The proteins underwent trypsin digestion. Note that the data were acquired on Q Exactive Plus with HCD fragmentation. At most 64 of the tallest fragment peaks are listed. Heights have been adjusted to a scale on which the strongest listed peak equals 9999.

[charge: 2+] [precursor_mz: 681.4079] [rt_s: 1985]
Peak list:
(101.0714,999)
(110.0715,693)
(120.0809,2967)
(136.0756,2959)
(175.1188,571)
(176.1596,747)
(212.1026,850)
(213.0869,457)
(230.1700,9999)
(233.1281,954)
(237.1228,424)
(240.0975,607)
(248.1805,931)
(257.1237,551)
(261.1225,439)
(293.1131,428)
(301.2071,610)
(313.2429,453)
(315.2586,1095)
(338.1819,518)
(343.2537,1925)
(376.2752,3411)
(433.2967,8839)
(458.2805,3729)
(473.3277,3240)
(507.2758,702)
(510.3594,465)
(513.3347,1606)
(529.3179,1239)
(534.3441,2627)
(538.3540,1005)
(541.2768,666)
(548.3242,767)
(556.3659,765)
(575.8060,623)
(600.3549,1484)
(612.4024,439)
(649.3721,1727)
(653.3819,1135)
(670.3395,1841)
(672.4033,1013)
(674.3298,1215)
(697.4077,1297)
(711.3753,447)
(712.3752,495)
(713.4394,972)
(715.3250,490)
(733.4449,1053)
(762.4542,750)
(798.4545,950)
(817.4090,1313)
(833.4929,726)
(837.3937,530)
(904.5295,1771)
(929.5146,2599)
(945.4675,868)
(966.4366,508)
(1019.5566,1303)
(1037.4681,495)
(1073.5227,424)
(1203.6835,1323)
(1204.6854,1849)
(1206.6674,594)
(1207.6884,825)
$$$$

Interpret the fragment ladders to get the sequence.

The precursor is at m/z 681.4079, its charge is 2+, and its neutral mass is 1360.801 Da.

In the y series, reading runs from the C-terminus and begins at water plus a proton (19.018):
y1 376.2752: +357.2574 = K(+229.16)
y2 433.2967: +57.0215 = G
y3 548.3242: +115.0275 = D
y4 649.3721: +101.0479 = T
y5 762.4542: +113.0821 = L/I
y6 833.4929: +71.0387 = A
y7 904.5295: +71.0366 = A
y8 1019.5566: +115.0271 = D
Gap between the last y ion and the whole peptide (MH+): 342.25 = L/I with the terminal +229.16

Reading from the N-terminal end, the b series starts at a proton (1.007):
b1 343.2537: +342.2464 = L/I with the terminal +229.16
b2 458.2805: +115.0268 = D
b3 529.3179: +71.0374 = A
b4 600.3549: +71.0370 = A
b5 713.4394: +113.0845 = L/I
b7 929.5146: +216.0752 = a gap that may be D + T, or E + S (this step gives no order)
What is left from the last b ion to MH+ less water: 414.28 = a gap that may be G + K(+229.16) (this step gives no order)

The spectrum matches [TMT6plex]-IDAALTDGK[TMT6plex], whose calculated mass is 1360.797 Da. The mass differences alone cannot distinguish L from I.

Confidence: 99%
Peak identities: 376.2752: y1; 433.2967: y2; 548.3242: y3; 649.3721: y4; 762.4542: y5; 833.4929: y6; 904.5295: y7; 1019.5566: y8; 343.2537: b1; 458.2805: b2; 529.3179: b3; 600.3549: b4; 713.4394: b5; 929.5146: b7; 315.2586: a1; 672.4033: prec-H2O^2+; 230.1700: tag ion